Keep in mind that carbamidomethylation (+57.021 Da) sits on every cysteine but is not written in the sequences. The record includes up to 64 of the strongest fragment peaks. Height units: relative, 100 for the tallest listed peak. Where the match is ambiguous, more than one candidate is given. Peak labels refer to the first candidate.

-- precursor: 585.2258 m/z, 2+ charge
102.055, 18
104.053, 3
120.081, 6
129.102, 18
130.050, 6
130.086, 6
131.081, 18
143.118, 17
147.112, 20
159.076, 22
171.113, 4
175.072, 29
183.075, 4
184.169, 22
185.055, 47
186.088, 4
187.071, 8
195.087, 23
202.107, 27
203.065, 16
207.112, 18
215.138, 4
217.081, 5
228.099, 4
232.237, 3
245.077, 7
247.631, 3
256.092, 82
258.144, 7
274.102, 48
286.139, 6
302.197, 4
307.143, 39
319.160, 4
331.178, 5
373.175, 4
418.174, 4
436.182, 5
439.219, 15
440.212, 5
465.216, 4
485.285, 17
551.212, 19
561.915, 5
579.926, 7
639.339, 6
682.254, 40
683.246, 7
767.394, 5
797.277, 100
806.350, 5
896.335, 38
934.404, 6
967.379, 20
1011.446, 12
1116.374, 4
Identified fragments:
mz,ion
147.112,y1 +K
307.143,y2 +C
436.182,y3 +E
551.212,y4 +D
682.254,y5 +M
797.277,y6 +D
896.335,y7 +V
967.379,y8 +A
203.065,b2 +DS
274.102,b3 +A
373.175,b4 +V
129.102,y1-H2O
130.086,y1-NH3
418.174,y3-H2O
185.055,b2-H2O
256.092,b3-H2O
175.072,a2
131.081,internal SA-CO
143.118,internal AV-CO
159.076,internal SA
171.113,internal AV
217.081,internal DE-CO
245.077,internal DE
258.144,internal SAV
286.139,internal AVD
102.055,immonium E
104.053,immonium M
Assignment: DSAVDMDECK (0.99)
PTMs: only the fixed ones | Precursor mass error: -0.5 ppm | Bonds covered: 8 of 9 | Protein: Fibrillin-1 (FBN1, P35555) | Protein positions: 2123-2132 | Species: Homo sapiens | Precursor neutral mass: 1168.437 Da | Order not fixed by the main ion series: D1-S2

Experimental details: Sample species: Homo sapiens. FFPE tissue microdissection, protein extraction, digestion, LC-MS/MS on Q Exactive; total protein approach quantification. Experimental condition: material: colorectal tissue, microdissected cells (FFPE); clinical group: normal mucosa. Fragmentation: HCD.